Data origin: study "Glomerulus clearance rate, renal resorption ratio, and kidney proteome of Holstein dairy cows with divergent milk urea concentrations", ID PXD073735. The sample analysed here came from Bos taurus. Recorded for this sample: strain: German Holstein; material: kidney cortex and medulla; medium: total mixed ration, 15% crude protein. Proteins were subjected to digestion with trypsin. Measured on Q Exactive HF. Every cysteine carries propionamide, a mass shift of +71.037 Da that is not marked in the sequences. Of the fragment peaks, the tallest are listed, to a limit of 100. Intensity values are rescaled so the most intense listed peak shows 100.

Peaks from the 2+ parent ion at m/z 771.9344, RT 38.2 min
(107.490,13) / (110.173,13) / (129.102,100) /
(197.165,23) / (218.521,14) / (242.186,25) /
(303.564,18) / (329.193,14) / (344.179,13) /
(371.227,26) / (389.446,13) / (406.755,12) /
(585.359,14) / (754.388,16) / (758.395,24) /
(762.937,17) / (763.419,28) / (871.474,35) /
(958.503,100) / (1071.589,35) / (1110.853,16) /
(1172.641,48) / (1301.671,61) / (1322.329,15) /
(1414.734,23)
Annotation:
242.186 → b2+
344.179 → int. LET
371.227 → b3+
585.359 → b5+
758.395 → y6+
762.937 → precursor-H2O++
763.419 → precursor-NH3++
871.474 → y7+
958.503 → y8+
1071.589 → y9+
1172.641 → y10+
1301.671 → y11+
Best candidate: KLETLSLNNNQLR
Certainty: secure, 99%
Theoretical neutral mass: 1541.8526 Da | Bond coverage: 6 of 12 | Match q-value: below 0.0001 | Measured neutral mass: 1541.854 Da | Order not shown by the fragments: K1-L2, N8-R13